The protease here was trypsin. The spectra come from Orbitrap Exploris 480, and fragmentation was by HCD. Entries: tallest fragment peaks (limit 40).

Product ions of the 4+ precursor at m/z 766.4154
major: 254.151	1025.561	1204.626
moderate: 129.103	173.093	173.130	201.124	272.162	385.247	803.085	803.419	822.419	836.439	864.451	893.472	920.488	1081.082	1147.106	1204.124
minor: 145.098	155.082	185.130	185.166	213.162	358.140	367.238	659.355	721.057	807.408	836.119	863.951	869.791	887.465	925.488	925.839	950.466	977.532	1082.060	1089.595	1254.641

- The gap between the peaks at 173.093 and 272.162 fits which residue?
  The distance between the peaks is 99.069, which fits the residue mass of valine (V), 99.068.

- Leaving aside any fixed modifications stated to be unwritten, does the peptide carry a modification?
  None to report.

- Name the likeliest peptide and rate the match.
  ATVLATVNDQPILIKDYEKQYQENLR - 0.99

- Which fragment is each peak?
  145.098 = a2, 155.082 = b2-H2O, 173.093 = b2, 173.130 = int. TV-CO, 185.130 = int. LA, 185.166 = int. VL-CO, 201.124 = int. TV, 213.162 = int. VL, 254.151 = b3-H2O, 272.162 = b3, 358.140 = int. NDQ, 367.238 = b4-H2O, 385.247 = b4, 659.355 = y5, 803.085 = y19+++, 803.419 = y19+++ 13C, 807.408 = y12++, 822.419 = y6, 836.119 = y20+++, 863.951 = y13++, 869.791 = y21+++, 893.472 = y22+++, 920.488 = y14++, 950.466 = y7, 1025.561 = y16++, 1081.082 = y17-NH3++, 1089.595 = y17++, 1147.106 = y18++, 1204.124 = y19++, 1204.626 = y19++ 13C

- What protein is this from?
  Periplasmic chaperone PpiD (C3Y92_03140, A0A4P6HMG5, Solidesulfovibrio carbinolicus), residues 38 to 63.

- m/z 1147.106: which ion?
  The identity of the m/z 1147.106 peak is y18++: the last 18 residues (DQPILIKDYEKQYQENLR), charge 2+.

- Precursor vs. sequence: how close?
  Since the calculated m/z is 766.4094, the error works out to +7.9 ppm.